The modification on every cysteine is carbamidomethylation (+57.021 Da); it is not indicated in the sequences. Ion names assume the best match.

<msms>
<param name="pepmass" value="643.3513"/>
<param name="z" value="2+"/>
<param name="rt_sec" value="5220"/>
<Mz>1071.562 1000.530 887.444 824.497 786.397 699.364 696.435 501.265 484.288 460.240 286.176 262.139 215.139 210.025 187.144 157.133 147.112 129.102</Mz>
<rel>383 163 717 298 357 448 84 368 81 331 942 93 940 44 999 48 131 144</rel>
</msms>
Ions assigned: 147.112 y1+; 501.265 y5+; 699.364 y7+; 786.397 y8+; 887.444 y9+; 1000.530 y10+; 1071.562 y11+; 215.139 b2+; 286.176 b3+; 129.102 y1-H2O+; 187.144 a2+
Peptide candidates: {"TLAITSPTPEAGK": 0.99}
Modifications: none | Chemical formula: C56H96N14O20 | Error: -3.5 ppm | Cleavages seen: 7 of 12 | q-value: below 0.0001 | Measured neutral mass: 1284.688 Da | Residues whose order the peaks leave open: T1-L2, P7-T8, P9-G12

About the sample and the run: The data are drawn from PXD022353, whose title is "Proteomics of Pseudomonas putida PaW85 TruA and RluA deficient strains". The origin of the sample is Pseudomonas putida KT2440. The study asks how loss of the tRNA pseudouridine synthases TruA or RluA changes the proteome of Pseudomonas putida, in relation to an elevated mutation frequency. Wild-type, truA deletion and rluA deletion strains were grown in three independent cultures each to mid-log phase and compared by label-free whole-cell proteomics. Sample conditions: strain: PaW85 (KT2440 isogenic); material: whole cells; genotype: truA deletion; medium: M9 glucose + casamino acids; time: mid-log phase. Protein cleavage by trypsin. Tandem mass spectra were obtained on LTQ Orbitrap XL.